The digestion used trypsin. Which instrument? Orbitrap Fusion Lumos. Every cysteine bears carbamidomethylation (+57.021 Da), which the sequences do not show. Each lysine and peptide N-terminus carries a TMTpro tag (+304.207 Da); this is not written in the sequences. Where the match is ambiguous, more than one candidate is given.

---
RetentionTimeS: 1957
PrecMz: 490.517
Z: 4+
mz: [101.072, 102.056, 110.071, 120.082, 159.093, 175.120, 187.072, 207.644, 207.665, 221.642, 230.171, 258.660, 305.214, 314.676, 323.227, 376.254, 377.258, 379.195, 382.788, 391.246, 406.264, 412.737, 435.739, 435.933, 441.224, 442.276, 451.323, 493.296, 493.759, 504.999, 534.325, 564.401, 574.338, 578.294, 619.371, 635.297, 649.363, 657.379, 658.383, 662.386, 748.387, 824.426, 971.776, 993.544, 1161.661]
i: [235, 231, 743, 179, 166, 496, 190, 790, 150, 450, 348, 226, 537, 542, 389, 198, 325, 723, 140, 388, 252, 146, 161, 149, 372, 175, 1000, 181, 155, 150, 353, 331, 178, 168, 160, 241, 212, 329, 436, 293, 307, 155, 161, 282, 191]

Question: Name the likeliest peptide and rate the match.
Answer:
- HADEILLDLGHHER | 99%

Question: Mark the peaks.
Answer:
immonium H 110.071
b4 2+ 379.195
b3 2+ 314.676
intact tag 305.214
y1 175.120
b1 2+ 221.642
y3 441.224
y6 748.387
y5 635.297
immonium E 102.056
b1 442.276
b5 2+ 435.739

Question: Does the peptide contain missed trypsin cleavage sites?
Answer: No site was missed.

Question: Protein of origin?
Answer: Alpha-(1,6)-fucosyltransferase (Fut8, Q9WTS2), residues 148 to 161.